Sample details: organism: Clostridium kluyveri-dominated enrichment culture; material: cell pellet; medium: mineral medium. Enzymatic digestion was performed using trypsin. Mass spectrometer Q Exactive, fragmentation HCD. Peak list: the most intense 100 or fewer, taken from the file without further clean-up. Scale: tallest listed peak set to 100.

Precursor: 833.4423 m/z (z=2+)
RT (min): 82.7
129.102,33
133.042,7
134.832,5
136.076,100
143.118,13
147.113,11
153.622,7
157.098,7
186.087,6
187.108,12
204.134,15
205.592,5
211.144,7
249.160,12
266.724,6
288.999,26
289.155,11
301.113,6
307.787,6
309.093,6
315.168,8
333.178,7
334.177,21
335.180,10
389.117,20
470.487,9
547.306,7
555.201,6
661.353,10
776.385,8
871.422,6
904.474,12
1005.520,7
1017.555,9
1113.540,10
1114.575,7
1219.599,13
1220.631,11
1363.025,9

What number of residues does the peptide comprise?
15 residues long.

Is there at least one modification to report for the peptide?
No modifications to list.

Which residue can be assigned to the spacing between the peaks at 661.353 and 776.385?
A gap of 115.032 fits aspartate (D), residue mass 115.027.

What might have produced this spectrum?
GLYIDSIKDNLTEGK
Posterior probability: 0.99

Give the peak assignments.
136.076: imm. Y | 129.102: y1-H2O | 334.177: b3 | 204.134: y2 | 143.118: a2 | 1219.599: y11 | 904.474: y8 | 187.108: y2-NH3 | 147.113: y1 | 335.180: b3 13C | 661.353: y6 | 1017.555: y9 | 776.385: y7 | 315.168: y3-H2O | 333.178: y3 | 1005.520: b9 | 547.306: y5